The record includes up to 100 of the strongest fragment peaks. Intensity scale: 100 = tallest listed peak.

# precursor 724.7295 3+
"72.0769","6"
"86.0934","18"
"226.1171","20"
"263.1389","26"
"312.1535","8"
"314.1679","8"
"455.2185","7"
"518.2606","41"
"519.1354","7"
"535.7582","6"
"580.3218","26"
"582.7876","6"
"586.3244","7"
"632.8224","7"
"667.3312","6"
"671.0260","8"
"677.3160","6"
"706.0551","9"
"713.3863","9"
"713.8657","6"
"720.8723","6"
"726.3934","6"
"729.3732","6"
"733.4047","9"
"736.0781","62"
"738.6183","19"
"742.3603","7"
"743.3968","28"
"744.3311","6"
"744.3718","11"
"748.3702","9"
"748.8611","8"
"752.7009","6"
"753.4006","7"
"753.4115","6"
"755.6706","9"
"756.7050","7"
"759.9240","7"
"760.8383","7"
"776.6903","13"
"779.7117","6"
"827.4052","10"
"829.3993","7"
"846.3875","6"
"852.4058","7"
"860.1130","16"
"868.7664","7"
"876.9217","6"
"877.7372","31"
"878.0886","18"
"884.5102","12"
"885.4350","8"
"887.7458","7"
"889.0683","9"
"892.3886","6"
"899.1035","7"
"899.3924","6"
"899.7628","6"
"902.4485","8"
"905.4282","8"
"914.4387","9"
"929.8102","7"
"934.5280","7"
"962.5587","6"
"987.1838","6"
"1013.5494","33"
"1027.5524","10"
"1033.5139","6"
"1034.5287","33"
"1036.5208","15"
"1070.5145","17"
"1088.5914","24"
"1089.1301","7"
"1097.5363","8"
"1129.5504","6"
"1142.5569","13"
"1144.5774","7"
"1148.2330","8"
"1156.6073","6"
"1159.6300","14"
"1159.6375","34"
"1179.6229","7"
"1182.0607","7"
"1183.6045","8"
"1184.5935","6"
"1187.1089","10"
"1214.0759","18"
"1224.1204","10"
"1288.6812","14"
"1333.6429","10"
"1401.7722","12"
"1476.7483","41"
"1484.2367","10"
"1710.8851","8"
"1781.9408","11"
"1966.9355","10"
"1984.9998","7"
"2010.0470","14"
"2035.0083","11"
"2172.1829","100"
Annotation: y8 at 934.53 | y11 at 1159.64 | y11^2 at 580.32 | y12 at 1288.68 | y13 at 1401.77 | b3 at 314.17 | b9 at 884.51 | b10 at 1013.55 | b8-H2O at 753.41 | parent at 2172.18
Top hit: ALEVASSLIEPGALFLDVAEK - 90%
Modified residues: none
Molecular formula: C99H162N22O32
Error: -2.7 ppm
Explained intensity: 20%
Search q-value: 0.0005
Taxon: Cuniculiplasma divulgatum
Neutral mass: 2171.167 Da
Order not fixed by the main ion series: A1-E3, V4-L8, P11-A13, L14-K21

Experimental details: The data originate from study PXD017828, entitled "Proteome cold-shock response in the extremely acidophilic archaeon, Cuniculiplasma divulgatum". The sample under study is from Cuniculiplasma divulgatum. Sample conditions: strain: S5 (JCM 30642T); material: cells; medium: modified DSMZ medium 88. Proteins were subjected to digestion with trypsin.